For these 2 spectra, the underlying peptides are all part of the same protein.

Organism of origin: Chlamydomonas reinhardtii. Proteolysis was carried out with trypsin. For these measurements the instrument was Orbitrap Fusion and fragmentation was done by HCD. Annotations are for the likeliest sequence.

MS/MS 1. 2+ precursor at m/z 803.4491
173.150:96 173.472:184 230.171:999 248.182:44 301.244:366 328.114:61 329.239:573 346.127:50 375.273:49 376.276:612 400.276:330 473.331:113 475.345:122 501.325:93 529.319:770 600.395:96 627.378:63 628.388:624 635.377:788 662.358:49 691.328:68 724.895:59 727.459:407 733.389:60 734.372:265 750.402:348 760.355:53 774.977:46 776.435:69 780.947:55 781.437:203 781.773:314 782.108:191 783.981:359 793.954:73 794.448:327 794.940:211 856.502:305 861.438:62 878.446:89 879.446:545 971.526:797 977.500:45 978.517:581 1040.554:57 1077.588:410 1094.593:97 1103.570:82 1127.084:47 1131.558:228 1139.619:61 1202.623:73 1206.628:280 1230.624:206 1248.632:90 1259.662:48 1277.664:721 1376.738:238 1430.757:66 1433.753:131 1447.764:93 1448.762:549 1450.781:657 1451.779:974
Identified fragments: 376.276 y1 +K(tmt); 475.345 y2 +V; 635.377 y3 +C(cam); 750.402 y4 +D; 879.446 y5 +E; 978.517 y6 +V; 1077.588 y7 +V; 1206.628 y8 +E; 1277.664 y9 +A; 329.239 b1 +(tmt)-V; 400.276 b2 +A; 529.319 b3 +E; 628.388 b4 +V; 727.459 b5 +V; 856.502 b6 +E; 971.526 b7 +D; 1131.558 b8 +C(cam); 1230.624 b9 +V; 861.438 y5-H2O; 1259.662 y9-H2O; 301.244 a1; 501.325 a3; 600.395 a4; 1103.570 a8; 794.448 precursor-H2O++; 794.940 precursor-NH3++; 230.171 cleaved tag
Rank 1: (tmt)-VAEVVEDC(cam)VK(tmt)
Est. probability: 99%

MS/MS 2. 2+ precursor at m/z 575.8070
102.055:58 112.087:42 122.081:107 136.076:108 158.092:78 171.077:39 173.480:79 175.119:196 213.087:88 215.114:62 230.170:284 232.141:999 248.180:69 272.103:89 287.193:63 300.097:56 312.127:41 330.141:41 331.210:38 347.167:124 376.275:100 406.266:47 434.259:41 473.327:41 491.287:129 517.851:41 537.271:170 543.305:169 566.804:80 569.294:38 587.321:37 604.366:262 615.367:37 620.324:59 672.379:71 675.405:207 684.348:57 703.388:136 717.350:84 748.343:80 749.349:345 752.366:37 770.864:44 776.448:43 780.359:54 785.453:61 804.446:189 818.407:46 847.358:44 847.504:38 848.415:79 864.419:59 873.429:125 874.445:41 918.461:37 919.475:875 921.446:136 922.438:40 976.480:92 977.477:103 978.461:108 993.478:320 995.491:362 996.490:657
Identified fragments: 175.119 y1 +R; 232.141 y2 +G; 347.167 y3 +D; 717.350 y7; 864.419 y8 +F; 287.193 b1 +(tmt)-G; 434.259 b2 +F; 491.287 b3 +G; 604.366 b4 +I; 675.405 b5 +A; 804.446 b6 +E; 919.475 b7 +D; 976.480 b8 +G; 158.092 y1-NH3; 215.114 y2-NH3; 330.141 y3-NH3; 406.266 a2; 776.448 a6; 566.804 precursor-H2O++; 102.055 Imm-E; 112.087 Imm-R-NH3; 230.170 cleaved tag; 977.477 b8 13C
Rank 1: (tmt)-GFGIAEDGR
Est. probability: 99%

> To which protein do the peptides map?
Pyruvate dehydrogenase E1 component subunit alpha (CHLRE_02g099850v5, A0A2K3E272).

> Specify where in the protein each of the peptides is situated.
VAEVVEDCVK (410-419), GFGIAEDGR (442-450).

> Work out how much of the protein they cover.
Covered residues: 19/466 (4%).